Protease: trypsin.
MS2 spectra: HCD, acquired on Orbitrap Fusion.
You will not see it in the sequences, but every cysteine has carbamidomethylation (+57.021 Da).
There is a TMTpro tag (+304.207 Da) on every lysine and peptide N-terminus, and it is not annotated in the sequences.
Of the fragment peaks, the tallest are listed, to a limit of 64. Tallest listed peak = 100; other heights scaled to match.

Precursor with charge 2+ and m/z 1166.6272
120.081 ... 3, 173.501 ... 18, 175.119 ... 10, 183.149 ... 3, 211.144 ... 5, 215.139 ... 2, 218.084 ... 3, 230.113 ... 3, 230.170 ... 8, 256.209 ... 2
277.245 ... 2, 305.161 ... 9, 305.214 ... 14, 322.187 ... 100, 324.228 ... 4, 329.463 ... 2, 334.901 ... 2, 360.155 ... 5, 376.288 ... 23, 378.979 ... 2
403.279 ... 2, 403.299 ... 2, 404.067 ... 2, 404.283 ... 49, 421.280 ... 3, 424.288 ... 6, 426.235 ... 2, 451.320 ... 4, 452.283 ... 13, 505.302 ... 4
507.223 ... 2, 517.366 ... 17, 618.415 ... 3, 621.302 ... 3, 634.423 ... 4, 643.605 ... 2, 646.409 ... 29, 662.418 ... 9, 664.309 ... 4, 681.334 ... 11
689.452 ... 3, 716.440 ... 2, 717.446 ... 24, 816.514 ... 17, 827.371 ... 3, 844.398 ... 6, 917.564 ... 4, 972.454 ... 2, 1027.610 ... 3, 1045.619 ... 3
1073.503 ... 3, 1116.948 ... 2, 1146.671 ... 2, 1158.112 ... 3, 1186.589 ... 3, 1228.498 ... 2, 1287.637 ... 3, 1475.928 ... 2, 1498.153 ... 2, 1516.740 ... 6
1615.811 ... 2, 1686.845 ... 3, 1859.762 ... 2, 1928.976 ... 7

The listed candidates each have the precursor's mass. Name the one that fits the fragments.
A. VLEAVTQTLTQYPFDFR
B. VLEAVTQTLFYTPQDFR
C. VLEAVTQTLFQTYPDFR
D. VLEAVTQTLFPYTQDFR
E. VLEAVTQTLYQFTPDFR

A
Count the b and y ions that match: 20 for A, 17 for B, 17 for C, 17 for D and 17 for E.

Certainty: firm
Assigned peaks: 120.081 imm(F), 175.119 y1, 215.139 internal-TL, 230.113 internal-TQ, 305.161 y2-NH3, 305.214 intact tag, 322.187 y2, 360.155 internal-PFD, 376.288 a1, 404.283 b1, 507.223 internal-PFDF, 517.366 b2, 618.415 a3, 646.409 b3, 664.309 y5-NH3, 681.334 y5, 689.452 a4, 717.446 b4, 816.514 b5, 827.371 y6-NH3, 844.398 y6, 917.564 b6, 972.454 y7, 1027.610 b7-H2O, 1045.619 b7, 1073.503 y8, 1146.671 b8, 1158.112 p-NH3^2+, 1186.589 y9, 1287.637 y10, 1516.740 y12, 1615.811 y13, 1686.845 y14, 1928.976 y16